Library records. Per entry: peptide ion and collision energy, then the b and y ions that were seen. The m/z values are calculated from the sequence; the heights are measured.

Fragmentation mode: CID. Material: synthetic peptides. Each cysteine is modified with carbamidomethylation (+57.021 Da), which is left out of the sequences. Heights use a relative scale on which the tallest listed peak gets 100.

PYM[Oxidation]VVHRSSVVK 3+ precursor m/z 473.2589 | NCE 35
147.113	7	y1
246.181	5	y2
261.123	12	b2
338.211	5	y6^2
372.181	2	b6^2
406.741	23	y7^2
408.159	16	b3
432.282	7	y4
450.231	12	b7^2
456.275	37	y8^2
505.809	23	y9^2
507.227	7	b4
537.263	14	b9^2
579.327	100	y10^2
586.798	53	b10^2
606.296	5	b5
636.332	58	b11^2
660.858	51	y11^2
743.354	2	b6
812.474	2	y7

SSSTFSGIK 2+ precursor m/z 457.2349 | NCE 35
147.113	16	y1
175.071	30	b2
317.218	5	y3
363.151	11	b4
370.203	14	y7^2
404.250	11	y4
413.719	8	y8^2
551.319	57	y5
652.366	27	y6
739.398	100	y7
767.357	16	b8
826.430	3	y8

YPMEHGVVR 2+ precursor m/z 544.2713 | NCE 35
175.119	2	y1
261.123	5	b2
274.187	2	y2
284.172	5	y5^2
358.147	3	b6^2
373.256	2	y3
392.164	2	b3
414.213	19	y7^2
430.277	14	y4
462.740	100	y8^2
521.206	9	b4
567.336	27	y5
658.265	8	b5
696.379	21	y6
814.355	3	b7
827.419	29	y7
913.424	5	b8
924.472	3	y8

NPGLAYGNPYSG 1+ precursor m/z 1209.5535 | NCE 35
382.208	1	b4
423.187	10	y4
453.246	6	b5
537.230	4	y5
594.252	3	y6
616.309	13	b6
673.330	15	b7
757.315	27	y7
787.373	56	b8
828.352	28	y8
884.426	6	b9
941.436	8	y9
998.458	49	y10
1047.489	30	b10
1095.510	100	y11
1134.521	40	b11

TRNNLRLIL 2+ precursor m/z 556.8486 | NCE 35
243.625	6	b4^2
245.186	10	y2
258.156	12	b2
300.167	4	b5^2
358.270	6	y3
371.253	7	y6^2
372.199	6	b3
378.217	81	b6^2
428.274	12	y7^2
434.759	51	b7^2
486.242	13	b4
491.301	100	b8^2
506.325	28	y8^2
514.371	16	y4
599.326	22	b5
627.455	13	y5
741.498	14	y6
755.427	4	b6
855.541	58	y7
868.511	4	b7
981.595	3	b8

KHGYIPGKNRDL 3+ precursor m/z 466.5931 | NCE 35
400.225	13	y7^2
517.273	3	y4
566.809	13	y10^2
599.330	2	b5
635.339	100	y11^2
702.389	2	y6
799.442	6	y7

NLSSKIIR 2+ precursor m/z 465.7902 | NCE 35
175.119	4	y1
228.134	20	b2
288.203	8	y2
308.711	16	y5^2
352.227	40	y6^2
401.287	16	y3
402.198	4	b4
408.769	28	y7^2
529.382	8	y4
616.414	32	y5
703.446	100	y6

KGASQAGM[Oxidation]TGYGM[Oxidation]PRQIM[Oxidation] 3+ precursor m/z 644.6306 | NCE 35
279.137	3	y2
330.679	11	y5^2
374.176	1	b8^2
404.196	4	y6^2
407.196	2	y3
424.700	1	b9^2
432.707	9	y7^2
453.211	5	b10^2
514.239	8	y8^2
534.743	12	b11^2
543.289	8	b6
563.297	9	y4
593.273	3	y10^2
600.310	2	b7
636.771	21	b13^2
660.350	54	y5
666.791	1	y11^2
695.302	3	y12^2
730.820	3	y13^2
747.345	4	b8
763.348	4	b15^2
807.385	6	y6
827.377	24	b16^2
848.393	3	b9
864.407	24	y7
883.919	100	b17^2
902.395	2	y17^2
905.415	6	b10
1027.470	6	y8
1068.478	5	b11
1084.491	2	y9
1125.499	2	b12
1272.535	2	b13

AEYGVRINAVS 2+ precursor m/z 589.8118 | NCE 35
201.087	2	b2
205.118	2	y2
364.150	1	b3
390.198	1	y4
408.240	4	y8^2
452.238	1	b8^2
487.756	26	b9^2
489.772	8	y9^2
503.282	2	y5
520.240	5	b5
537.291	100	b10^2
554.293	15	y10^2
659.383	5	y6
676.341	6	b6
758.452	2	y7
789.425	4	b7
815.473	3	y8
903.468	4	b8
974.505	16	b9
978.537	4	y9
1073.574	1	b10

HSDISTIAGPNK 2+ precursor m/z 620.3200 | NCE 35
225.098	36	b2
340.125	21	b3
358.208	14	y3
415.230	43	y4
453.209	14	b4
486.267	29	y5
599.351	14	y6
700.399	14	y7
754.373	14	b7
787.431	57	y8
825.410	29	b8
882.432	21	b9
900.515	43	y9
1015.542	100	y10
1093.527	7	b11
1102.574	86	y11

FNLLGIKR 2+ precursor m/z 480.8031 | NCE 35
175.119	11	y1
262.119	77	b2
293.705	1	y5^2
303.214	10	y2
350.247	33	y6^2
375.203	56	b3
407.269	26	y7^2
416.298	14	y3
473.319	100	y4
488.287	8	b4
545.308	3	b5
586.404	89	y5
658.392	4	b6
699.488	67	y6
813.531	7	y7

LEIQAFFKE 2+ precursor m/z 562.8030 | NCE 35
243.134	56	b2
276.155	46	y2
356.218	13	b3
385.198	2	y6^2
423.224	35	y3
441.740	34	y7^2
484.277	26	b4
489.276	19	b8^2
506.261	13	y8^2
555.314	9	b5
570.292	18	y4
641.329	44	y5
702.382	31	b6
769.388	47	y6
849.451	53	b7
882.472	100	y7
977.545	33	b8
1011.515	8	y8

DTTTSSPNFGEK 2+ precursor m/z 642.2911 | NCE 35
217.082	4	b2
276.155	2	y2
318.130	3	b3
333.177	23	y3
419.177	9	b4
480.245	8	y4
483.730	1	y9^2
506.209	12	b5
534.254	62	y10^2
584.778	5	y11^2
593.241	26	b6
594.288	6	y5
690.294	1	b7
691.341	100	y6
778.373	87	y7
804.337	4	b8
865.405	77	y8
951.405	25	b9
966.453	45	y9
1008.427	4	b10
1067.500	19	y10
1137.469	12	b11